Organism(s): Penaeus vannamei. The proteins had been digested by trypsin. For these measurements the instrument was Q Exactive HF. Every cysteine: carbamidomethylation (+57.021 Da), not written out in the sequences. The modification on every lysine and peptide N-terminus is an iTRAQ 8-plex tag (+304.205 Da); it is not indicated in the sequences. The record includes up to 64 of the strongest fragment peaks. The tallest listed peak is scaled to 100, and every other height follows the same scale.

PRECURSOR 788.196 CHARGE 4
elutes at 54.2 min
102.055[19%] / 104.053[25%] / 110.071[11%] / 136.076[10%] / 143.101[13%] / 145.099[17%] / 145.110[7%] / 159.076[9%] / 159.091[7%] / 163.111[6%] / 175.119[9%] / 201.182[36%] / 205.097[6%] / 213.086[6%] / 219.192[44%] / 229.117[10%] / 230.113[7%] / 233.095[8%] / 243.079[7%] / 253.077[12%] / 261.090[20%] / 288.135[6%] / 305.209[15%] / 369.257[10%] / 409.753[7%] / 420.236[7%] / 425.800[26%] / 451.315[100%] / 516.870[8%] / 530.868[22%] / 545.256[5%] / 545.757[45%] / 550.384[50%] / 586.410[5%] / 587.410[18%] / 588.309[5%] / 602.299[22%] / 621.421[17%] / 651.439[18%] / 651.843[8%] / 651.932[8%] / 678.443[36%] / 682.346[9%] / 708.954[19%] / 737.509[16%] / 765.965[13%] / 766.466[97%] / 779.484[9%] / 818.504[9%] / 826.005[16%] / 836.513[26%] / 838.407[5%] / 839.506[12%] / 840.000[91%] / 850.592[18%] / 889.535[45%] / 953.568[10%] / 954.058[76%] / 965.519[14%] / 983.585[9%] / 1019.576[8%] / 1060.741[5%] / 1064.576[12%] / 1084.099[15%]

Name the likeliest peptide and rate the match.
{"KLPILQDDFVEMEFGTGAVK": "99%"}

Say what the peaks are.
451.315 = y1, 766.466 = b8 2+, 840.000 = b9 2+, 954.058 = b11 2+, 550.384 = y2, 889.535 = b10 2+, 678.443 = y4, 836.513 = y6, 425.800 = b2 2+, 104.053 = imm M, 530.868 = b4 2+, 261.090 = internal-EM, 708.954 = b7 2+, 102.055 = imm E, 587.410 = b5 2+, 651.439 = b6 2+, 850.592 = b2, 621.421 = y3, 737.509 = b1, 1084.099 = b13 2+, 305.209 = intact tag, 229.117 = internal-VE, 369.257 = b1 2+, 779.484 = y5, 159.076 = internal-GT, 818.504 = y6-H2O, 983.585 = y7, 1019.576 = b12 2+, 233.095 = internal-EM-CO, 243.079 = internal-EM-H2O, 409.753 = y6-H2O 2+, 230.113 = internal-TGA, 205.097 = internal-FG, 1060.741 = b4

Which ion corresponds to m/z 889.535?
Identity of m/z 889.535: b10 2+ - the first 10 residues (KLPILQDDFV), charge 2+.

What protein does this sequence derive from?
Valine--tRNA ligase (C7M84_003401, A0A423TN50), residues 359 to 378.